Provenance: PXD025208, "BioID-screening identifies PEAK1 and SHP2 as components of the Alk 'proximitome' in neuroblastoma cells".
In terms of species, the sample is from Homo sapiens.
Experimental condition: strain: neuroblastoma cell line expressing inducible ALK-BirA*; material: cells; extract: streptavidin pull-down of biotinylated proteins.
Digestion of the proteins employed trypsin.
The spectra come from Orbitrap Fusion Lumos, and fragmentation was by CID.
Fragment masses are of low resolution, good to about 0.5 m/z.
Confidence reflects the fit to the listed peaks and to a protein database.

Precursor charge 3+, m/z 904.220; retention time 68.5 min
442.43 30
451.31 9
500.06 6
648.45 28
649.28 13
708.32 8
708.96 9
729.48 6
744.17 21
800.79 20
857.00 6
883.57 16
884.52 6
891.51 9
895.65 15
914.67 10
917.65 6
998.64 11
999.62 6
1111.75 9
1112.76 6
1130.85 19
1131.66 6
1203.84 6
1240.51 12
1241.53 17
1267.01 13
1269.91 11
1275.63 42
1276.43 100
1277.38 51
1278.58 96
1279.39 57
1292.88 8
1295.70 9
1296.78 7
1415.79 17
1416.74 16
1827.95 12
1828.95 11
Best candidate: (tmtpro)-AK(tmtpro)EYLSDALLDK(tmtpro)K(tmtpro)
How sure: very strong
Other contenders: none close
Formula: C99[13C]28H212N20[15N]8O34
Calculated mass: 2709.6423 Da
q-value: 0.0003
Source protein: Kinase D-interacting substrate of 220 kDa (KIDINS220, Q9ULH0)
Peak identities:
442.43 30 y(2)²⁺
451.31 9 y(1)
500.06 6 ?
648.45 28 y(6)²⁺
649.28 13 ?
708.32 8 b(7)²⁺
708.96 9 ?
729.48 6 ?
744.17 21 b(8)²⁺
800.79 20 b(9)²⁺
857.00 6 b(10)²⁺
883.57 16 y(2)
884.52 6 y(2) iso1
891.51 9 ?
895.65 15 ?
914.67 10 b(11)²⁺
917.65 6 ?
998.64 11 y(3)
999.62 6 y(3) iso1
1111.75 9 y(4)
1112.76 6 y(4) iso1
1130.85 19 b(12)²⁺
1131.66 6 ?
1203.84 6 ?
1240.51 12 ?
1241.53 17 ?
1267.01 13 ?
1269.91 11 ?
1275.63 42 ?
1276.43 100 ?
1277.38 51 ?
1278.58 96 ?
1279.39 57 ?
1292.88 8 ?
1295.70 9 y(6)
1296.78 7 y(6) iso1
1415.79 17 b(7)
1416.74 16 b(7) iso1
1827.95 12 b(11)
1828.95 11 b(11) iso1